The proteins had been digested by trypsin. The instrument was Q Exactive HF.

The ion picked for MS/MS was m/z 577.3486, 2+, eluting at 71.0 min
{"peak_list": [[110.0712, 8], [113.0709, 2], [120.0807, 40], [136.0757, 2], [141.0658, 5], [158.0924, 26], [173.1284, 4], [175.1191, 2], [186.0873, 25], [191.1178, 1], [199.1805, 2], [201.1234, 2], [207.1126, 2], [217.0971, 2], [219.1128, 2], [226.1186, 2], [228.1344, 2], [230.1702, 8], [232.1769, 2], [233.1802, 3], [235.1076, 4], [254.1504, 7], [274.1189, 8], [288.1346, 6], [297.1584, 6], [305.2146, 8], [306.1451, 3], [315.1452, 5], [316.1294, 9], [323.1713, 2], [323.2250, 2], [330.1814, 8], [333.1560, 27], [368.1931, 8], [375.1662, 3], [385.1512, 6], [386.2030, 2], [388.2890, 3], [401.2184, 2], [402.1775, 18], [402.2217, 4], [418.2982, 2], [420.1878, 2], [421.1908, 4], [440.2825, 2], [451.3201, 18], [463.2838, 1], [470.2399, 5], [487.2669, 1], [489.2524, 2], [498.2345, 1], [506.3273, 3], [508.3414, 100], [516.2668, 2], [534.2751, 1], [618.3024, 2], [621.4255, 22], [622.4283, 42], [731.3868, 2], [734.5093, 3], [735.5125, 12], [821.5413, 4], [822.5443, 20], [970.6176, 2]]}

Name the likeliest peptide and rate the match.
NAFSLLGK[TMTpro] 99%

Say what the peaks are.
immonium F at 120.0807 | a2 at 158.0924 | internal SL-CO at 173.1284 | b2 at 186.0873 | internal AF-CO at 191.1178 | internal SL at 201.1234 | internal FS-CO at 207.1126 | internal FS-H2O at 217.0971 | internal AF at 219.1128 | internal FS at 235.1076 | internal AFS-H2O at 288.1346 | tag ion at 305.2146 | internal AFS at 306.1451 | b3-H2O at 315.1452 | b3-NH3 at 316.1294 | b3 at 333.1560 | b4-H2O at 402.1775 | b4 at 420.1878 | y1 at 451.3201 | y2 at 508.3414 | y3 at 621.4255 | y4 at 734.5093 | y5 at 821.5413

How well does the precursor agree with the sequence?
The theoretical m/z is 577.3487, which gives an error of -0.1 ppm.